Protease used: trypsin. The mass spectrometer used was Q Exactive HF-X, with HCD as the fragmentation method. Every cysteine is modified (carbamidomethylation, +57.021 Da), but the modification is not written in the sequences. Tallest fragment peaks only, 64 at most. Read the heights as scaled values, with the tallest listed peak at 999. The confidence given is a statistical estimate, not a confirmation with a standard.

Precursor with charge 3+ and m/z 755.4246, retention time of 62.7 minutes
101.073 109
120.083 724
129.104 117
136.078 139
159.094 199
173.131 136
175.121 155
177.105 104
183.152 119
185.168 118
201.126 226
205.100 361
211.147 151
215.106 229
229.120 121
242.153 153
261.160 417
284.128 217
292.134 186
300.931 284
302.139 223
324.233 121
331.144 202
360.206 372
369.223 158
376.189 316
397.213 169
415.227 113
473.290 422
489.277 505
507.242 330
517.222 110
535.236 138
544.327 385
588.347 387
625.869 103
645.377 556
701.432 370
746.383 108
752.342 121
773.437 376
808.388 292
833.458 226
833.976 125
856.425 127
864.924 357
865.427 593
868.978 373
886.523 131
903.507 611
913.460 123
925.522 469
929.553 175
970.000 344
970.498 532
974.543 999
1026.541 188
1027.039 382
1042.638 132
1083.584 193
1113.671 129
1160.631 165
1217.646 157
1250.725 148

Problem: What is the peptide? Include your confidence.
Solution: VDSIIASNDVHALSILQEALR
Est. probability: 0.99

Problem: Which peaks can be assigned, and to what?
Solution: 101.073 Imm-Q | 175.121 y1 | 215.106 b2 | 284.128 b3-H2O | 302.139 b3 | 397.213 b4-H2O | 415.227 b4 | 625.869 y11(2+) | 833.458 y15(2+) | 868.978 y16(2+) | 925.522 y17(2+) | 929.553 y8 | 1042.638 y9 | 1113.671 y10 | 1250.725 y11

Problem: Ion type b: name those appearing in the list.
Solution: b2, b3 and b4.

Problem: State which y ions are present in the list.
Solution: y1, y8, y9, y10, y11, y15, y16 and y17.

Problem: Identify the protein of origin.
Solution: LacI family DNA-binding transcriptional regulator (RAK27_09720, A0AAW9JR36, Carnobacterium maltaromaticum), residues 229 to 249.

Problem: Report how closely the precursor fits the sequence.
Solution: The m/z should be 755.4130 in theory, so the error is +15.3 ppm.